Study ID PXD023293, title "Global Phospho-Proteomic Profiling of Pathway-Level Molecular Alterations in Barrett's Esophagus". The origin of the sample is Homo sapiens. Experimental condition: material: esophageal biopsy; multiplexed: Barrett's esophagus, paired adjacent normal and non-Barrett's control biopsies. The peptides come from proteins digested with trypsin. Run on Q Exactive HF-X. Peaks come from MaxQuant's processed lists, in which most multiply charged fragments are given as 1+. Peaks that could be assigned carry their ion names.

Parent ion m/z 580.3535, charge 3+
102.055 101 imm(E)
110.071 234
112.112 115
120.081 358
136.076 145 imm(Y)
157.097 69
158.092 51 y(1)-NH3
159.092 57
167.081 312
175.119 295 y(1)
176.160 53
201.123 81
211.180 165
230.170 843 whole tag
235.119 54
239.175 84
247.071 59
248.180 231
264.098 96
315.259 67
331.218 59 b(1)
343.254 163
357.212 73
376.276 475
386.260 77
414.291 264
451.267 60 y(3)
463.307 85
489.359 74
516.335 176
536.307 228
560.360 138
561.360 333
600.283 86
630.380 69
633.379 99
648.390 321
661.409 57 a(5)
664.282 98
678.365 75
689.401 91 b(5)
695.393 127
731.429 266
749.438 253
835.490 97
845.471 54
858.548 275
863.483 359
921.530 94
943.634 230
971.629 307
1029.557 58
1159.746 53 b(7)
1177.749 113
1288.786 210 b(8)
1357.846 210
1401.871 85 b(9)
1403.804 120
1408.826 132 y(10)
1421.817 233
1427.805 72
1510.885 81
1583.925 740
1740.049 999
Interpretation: [+229.1629]-TVTSALK[+229.1629]ELYR (high, 90%)
Chemical formula: C73[13C]8H137N17[15N]2O22
Precursor mass error: -0.5 ppm
Matched intensity: 19%
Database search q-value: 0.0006
Protein's organism: Homo sapiens
Residues the ladder does not order: V2-A5, L6-K7